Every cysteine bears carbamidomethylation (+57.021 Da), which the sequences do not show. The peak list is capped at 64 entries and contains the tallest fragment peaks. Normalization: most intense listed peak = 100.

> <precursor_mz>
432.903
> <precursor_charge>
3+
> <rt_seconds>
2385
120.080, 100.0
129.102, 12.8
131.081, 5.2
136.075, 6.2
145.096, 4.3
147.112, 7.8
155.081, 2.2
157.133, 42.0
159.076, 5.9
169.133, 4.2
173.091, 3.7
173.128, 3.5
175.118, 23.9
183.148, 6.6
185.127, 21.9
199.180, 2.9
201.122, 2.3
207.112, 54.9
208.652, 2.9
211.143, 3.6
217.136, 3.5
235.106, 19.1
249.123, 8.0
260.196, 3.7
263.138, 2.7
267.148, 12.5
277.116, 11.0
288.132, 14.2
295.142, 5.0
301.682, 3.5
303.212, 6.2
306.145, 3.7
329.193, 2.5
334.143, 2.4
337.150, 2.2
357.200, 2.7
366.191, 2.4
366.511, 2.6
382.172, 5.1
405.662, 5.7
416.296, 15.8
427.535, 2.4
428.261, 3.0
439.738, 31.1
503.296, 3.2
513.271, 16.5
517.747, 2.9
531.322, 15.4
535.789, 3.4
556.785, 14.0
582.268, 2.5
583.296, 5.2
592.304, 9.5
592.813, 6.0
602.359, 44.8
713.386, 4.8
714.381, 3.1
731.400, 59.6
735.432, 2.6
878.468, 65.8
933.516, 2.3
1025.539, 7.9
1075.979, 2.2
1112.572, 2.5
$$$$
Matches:
1. IASFFEADLKR, 0.99
Modifications: none
Matched intensity: 84%
Bond coverage: 10 of 10
Species: Caenorhabditis elegans
Measured neutral mass: 1295.687 Da
Residues whose order the peaks leave open: none
Explained peaks: y1+ 175.118; y2+ 303.212; y3+ 416.296; y3++ 208.652; y4+ 531.322; y5+ 602.359; y5++ 301.682; y6+ 731.400; y7+ 878.468; y7++ 439.738; y8+ 1025.539; y8++ 513.271; y9+ 1112.572; y9++ 556.785; y10++ 592.304; b2+ 185.127; y6-H2O+ 713.386; y6-NH3+ 714.381; y6-H2O++ 357.200; y10-H2O++ 583.296; a2+ 157.133; int(AS-CO) 131.081; int(AS) 159.076; int(SF-CO) 207.112; int(SF) 235.106; int(FE-CO) 249.123; int(FF-CO) 267.148; int(FE) 277.116; int(ASF-H2O) 288.132; int(FF) 295.142; int(ASF) 306.145; int(SFF) 382.172; F immonium 120.080

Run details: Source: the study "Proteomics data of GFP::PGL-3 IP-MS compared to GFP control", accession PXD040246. Source species: Caenorhabditis elegans. Sample conditions: material: embryos; treatment: heat stress (26 °C); extract: GFP-Trap immunoprecipitation. Enzyme: trypsin. Mass spectrometer Orbitrap Exploris 480, fragmentation HCD.